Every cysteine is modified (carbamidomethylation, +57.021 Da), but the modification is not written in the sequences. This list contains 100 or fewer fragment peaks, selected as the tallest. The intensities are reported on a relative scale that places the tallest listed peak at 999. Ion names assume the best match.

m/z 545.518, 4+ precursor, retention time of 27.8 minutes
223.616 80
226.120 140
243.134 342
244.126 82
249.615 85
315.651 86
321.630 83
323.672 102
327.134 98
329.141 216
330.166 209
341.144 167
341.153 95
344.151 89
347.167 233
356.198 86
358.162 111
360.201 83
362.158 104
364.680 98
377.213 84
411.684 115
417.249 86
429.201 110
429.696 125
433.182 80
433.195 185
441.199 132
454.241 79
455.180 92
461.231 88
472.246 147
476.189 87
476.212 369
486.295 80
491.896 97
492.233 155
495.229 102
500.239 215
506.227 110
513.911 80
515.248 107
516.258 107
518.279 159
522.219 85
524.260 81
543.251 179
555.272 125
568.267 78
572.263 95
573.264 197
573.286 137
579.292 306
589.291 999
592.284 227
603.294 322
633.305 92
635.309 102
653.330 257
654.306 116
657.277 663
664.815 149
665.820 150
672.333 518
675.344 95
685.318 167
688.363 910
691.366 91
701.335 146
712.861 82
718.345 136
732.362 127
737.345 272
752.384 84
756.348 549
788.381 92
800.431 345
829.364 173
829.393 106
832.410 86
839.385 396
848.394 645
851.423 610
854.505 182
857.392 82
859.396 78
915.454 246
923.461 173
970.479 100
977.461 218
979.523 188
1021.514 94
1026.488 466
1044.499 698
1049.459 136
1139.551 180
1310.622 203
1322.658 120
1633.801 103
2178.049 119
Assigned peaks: {"347.167": "y3 +DGR", "476.212": "y4 +E", "589.291": "y5 +L", "688.363": "y6 +V", "851.423": "y7 +Y", "979.523": "y8 +K", "1322.658": "y11 +LDD", "441.199": "b3 +M(ox)RH", "657.277": "b5 +SE", "329.141": "b5^2+", "756.348": "b6 +V", "857.392": "b7 +T", "429.201": "b7^2+", "970.479": "b8 +L", "543.251": "b9^2+ +D", "664.815": "b11^2+ +DK", "572.263": "y5-17", "653.330": "y11-17^2+", "1633.801": "y14-18", "839.385": "b7-18", "1310.622": "b11-18", "737.345": "b12-18^2+", "829.393": "a7", "330.166": "internal EVT", "358.162": "internal LED", "522.219": "internal DDKY"}
Top candidate: M(ox)RHSEVTLDDKYVLEDGR [99%]
Backbone bonds with an ion: 12 of 17; Protein match: 2-oxoacid ferredoxin oxidoreductase Vor (vor, A0A0H3CCR2); Protein positions: 1-18; Organism: Caulobacter vibrioides; Neutral mass: 2178.043 Da; Residues whose order the peaks leave open: M1-H3, S4-E5, D16-R18

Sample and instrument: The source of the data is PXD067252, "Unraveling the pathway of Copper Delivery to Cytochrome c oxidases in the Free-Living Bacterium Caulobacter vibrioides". The specimen is from Caulobacter vibrioides NA1000. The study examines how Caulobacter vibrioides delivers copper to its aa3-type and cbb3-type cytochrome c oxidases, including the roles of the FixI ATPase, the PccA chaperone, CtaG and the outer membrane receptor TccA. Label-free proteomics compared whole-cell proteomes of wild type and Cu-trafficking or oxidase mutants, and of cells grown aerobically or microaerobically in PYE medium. Experimental condition: strain: NA1000; material: whole cells. For digestion, trypsin was used. Mass spectrometer: timsTOF Pro.